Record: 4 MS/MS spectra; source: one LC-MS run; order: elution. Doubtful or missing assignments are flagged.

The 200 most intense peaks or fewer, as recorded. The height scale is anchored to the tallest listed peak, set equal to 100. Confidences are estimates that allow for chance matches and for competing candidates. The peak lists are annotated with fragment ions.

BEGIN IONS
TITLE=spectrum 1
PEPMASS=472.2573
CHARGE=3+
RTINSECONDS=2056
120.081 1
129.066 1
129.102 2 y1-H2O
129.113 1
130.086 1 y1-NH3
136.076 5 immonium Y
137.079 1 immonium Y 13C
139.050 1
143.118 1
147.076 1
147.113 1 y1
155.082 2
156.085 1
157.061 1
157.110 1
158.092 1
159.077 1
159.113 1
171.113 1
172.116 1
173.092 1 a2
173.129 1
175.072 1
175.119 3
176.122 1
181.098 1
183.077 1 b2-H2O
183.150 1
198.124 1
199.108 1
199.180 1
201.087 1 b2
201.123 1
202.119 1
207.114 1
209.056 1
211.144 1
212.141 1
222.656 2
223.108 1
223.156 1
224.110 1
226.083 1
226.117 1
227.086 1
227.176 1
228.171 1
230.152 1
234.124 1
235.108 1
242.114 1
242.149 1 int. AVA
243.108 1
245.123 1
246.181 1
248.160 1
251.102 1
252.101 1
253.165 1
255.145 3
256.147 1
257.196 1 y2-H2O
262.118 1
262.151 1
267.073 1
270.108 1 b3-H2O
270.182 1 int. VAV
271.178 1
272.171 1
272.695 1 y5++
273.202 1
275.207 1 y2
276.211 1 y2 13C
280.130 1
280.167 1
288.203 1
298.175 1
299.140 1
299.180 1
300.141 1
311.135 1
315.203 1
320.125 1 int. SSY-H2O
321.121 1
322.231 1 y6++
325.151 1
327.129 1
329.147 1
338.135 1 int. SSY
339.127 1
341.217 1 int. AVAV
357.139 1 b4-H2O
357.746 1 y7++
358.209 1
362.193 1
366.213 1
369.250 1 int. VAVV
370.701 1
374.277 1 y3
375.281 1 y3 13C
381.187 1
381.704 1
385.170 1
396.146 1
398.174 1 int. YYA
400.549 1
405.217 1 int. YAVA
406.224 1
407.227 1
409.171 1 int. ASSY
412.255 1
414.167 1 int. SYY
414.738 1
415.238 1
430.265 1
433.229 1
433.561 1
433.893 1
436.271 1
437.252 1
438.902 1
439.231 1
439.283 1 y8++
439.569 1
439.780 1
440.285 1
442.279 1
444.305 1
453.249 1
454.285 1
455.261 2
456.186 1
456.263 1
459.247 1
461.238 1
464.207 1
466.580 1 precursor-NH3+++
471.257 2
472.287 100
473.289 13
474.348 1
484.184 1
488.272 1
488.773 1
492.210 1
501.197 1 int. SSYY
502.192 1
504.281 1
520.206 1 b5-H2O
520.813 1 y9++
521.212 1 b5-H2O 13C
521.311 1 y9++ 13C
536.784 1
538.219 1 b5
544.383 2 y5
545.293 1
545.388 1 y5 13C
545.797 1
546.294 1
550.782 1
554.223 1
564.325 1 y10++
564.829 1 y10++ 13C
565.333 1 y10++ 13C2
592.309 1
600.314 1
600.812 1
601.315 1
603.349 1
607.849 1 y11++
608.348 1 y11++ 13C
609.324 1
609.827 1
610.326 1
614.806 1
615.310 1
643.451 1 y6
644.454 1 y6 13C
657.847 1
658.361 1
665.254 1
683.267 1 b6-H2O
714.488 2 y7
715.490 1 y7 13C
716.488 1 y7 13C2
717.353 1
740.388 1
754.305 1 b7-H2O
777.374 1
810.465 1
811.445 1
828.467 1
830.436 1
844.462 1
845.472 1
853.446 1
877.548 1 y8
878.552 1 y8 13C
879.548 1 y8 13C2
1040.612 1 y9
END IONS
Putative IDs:
#1 EASSYYAVAVVKK | 99%
Error: -0.2 ppm
Matched intensity: 14%
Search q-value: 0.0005

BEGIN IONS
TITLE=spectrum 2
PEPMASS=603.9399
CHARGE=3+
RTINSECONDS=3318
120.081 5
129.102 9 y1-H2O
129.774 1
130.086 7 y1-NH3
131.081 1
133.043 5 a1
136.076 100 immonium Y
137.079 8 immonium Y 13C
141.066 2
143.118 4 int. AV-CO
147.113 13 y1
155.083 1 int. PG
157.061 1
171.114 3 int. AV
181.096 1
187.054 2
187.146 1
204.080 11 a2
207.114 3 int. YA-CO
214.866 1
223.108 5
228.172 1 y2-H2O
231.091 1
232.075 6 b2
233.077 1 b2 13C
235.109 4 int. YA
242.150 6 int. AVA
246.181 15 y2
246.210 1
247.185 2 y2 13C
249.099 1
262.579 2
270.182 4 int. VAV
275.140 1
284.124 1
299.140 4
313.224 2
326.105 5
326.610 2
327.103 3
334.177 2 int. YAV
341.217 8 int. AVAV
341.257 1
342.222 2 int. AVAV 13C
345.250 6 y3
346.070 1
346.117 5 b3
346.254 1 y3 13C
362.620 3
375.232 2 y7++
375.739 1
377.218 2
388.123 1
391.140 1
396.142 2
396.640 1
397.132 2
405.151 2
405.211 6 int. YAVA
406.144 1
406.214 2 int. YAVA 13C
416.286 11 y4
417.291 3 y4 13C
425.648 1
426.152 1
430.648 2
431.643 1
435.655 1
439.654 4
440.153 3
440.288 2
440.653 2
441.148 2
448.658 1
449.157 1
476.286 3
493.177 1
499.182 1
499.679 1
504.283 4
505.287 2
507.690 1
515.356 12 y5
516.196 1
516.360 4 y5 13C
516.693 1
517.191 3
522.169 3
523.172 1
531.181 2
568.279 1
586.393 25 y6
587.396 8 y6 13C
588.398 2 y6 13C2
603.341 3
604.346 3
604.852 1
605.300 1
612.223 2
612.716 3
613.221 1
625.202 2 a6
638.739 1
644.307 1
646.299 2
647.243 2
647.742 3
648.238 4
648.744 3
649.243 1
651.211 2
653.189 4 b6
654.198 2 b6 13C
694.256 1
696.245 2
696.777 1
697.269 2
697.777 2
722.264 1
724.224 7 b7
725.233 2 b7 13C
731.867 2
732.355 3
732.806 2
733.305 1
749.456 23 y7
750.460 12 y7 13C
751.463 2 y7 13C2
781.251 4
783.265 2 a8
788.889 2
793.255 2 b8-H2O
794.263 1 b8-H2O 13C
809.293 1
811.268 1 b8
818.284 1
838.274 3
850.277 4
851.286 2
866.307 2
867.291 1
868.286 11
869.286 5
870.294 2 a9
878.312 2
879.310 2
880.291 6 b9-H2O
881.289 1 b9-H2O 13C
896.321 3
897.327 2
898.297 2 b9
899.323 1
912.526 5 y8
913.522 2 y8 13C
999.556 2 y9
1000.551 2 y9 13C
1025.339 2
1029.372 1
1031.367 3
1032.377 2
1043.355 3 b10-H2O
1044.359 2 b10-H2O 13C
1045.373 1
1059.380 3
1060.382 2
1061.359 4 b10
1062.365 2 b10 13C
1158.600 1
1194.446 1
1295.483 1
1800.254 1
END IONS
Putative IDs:
#1 C[+57.0215]ANPGEASSYYAVAVVK with an aluminium ion in place of three protons (+23.958 Da) (unlocalised) | 90%
From protein: Serotransferrin (C3TVB1)
Position in protein: 420-436
Taxon: Dicentrarchus labrax

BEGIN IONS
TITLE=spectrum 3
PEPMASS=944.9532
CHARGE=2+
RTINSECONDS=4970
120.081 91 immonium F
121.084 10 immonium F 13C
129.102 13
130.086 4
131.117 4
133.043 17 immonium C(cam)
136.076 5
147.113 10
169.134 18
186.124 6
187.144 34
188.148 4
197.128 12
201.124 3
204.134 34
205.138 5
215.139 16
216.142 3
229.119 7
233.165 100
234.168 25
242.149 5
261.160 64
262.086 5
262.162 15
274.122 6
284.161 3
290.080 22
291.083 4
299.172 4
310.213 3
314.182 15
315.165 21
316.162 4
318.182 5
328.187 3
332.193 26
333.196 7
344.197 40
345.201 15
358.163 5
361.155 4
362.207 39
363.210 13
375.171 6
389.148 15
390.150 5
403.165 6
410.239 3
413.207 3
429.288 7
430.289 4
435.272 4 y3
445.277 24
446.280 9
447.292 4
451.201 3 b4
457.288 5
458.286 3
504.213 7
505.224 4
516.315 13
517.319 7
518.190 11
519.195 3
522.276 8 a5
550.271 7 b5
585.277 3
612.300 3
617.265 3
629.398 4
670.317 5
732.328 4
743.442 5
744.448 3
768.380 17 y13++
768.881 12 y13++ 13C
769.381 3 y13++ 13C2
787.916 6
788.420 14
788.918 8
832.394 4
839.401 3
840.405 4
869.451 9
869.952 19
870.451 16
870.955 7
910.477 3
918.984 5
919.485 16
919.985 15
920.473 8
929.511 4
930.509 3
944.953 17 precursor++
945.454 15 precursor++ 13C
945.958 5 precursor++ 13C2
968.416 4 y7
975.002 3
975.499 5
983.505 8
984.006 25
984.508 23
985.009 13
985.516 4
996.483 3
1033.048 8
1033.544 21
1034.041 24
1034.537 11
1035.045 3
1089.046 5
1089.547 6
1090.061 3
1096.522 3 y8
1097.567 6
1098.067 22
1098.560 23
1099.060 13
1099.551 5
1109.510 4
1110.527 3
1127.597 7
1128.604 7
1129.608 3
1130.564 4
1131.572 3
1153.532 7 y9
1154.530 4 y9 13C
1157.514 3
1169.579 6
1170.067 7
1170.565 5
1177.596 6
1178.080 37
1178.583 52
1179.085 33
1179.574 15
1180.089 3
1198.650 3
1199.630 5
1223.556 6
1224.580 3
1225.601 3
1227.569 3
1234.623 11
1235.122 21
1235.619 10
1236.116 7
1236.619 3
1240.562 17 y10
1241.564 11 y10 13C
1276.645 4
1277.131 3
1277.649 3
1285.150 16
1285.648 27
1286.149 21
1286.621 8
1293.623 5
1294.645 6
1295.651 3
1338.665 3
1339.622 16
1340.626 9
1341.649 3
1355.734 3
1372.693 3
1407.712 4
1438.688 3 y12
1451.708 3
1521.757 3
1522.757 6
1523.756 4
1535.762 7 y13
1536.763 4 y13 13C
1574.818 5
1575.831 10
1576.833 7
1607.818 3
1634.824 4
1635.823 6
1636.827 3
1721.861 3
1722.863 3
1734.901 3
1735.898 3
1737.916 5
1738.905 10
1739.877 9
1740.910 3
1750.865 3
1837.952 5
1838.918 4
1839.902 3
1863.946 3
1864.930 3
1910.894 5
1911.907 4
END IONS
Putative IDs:
#1 C[+39.9949]PIPVVSGKEC[+57.0215]EDIFR | 40%

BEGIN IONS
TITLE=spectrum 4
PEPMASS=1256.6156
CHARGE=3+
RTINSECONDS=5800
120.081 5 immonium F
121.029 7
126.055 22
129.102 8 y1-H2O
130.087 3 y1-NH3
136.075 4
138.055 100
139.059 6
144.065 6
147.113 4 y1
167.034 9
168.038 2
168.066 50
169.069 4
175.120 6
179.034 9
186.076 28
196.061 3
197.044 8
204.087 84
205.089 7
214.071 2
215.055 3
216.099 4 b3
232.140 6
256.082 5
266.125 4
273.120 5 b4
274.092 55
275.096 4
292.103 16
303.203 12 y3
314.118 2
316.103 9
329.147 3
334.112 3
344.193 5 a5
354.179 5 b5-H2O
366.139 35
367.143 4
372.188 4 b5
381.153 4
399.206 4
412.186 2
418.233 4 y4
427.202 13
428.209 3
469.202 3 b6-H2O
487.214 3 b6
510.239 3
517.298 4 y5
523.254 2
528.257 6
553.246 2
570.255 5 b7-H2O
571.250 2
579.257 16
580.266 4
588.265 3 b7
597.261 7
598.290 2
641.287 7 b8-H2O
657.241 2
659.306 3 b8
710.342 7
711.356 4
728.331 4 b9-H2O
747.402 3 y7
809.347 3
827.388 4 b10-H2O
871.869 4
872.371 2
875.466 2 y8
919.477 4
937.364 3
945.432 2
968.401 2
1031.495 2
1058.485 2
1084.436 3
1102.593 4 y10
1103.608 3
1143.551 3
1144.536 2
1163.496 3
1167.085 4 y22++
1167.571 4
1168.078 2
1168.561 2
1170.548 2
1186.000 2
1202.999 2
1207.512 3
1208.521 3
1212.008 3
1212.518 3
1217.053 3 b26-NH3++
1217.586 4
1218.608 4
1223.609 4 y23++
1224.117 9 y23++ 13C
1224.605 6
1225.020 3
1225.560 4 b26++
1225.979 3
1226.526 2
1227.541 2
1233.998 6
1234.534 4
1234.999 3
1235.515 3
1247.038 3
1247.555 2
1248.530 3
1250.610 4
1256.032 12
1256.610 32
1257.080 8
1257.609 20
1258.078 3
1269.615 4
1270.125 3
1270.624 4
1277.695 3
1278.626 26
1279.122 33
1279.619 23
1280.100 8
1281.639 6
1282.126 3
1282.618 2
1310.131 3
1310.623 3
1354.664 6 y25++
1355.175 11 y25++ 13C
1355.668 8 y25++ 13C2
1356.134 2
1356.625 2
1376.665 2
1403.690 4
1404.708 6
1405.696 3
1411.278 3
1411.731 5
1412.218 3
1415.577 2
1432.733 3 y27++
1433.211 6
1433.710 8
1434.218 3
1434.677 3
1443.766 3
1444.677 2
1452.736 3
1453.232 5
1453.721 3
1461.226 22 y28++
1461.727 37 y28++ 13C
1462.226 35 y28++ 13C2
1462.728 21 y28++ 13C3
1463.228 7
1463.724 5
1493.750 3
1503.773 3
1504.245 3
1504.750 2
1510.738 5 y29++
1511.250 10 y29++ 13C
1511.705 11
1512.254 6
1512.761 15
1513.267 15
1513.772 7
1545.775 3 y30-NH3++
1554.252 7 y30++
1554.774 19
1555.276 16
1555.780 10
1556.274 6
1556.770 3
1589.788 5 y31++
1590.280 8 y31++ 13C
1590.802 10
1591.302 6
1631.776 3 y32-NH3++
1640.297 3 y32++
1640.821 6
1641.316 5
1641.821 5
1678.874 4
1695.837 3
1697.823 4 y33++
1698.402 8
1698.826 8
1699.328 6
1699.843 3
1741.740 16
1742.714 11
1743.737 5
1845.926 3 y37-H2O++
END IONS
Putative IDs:
#1 GTGGVDTASVGGVFDISNADRLGSSEVDQVQMVVDGVK selected as M+2 | 90%
Matched intensity: 21%
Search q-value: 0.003
From protein: creatine kinase (ckmb, A0A8C4FDU7)
Position in protein: 325-362
Taxon: Dicentrarchus labrax

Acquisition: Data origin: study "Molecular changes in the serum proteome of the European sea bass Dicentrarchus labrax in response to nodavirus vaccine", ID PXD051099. Source species: Dicentrarchus labrax. Serum proteins run briefly into SDS-PAGE, excised as a single band, trypsin digested; peptides separated by reverse-phase nanoLC (Vanquish Neo) and analysed label-free on an Orbitrap Exploris 480. The sample: material: blood serum. Peptides were produced with trypsin as the protease. Mass spectrometer used: Orbitrap Exploris 480.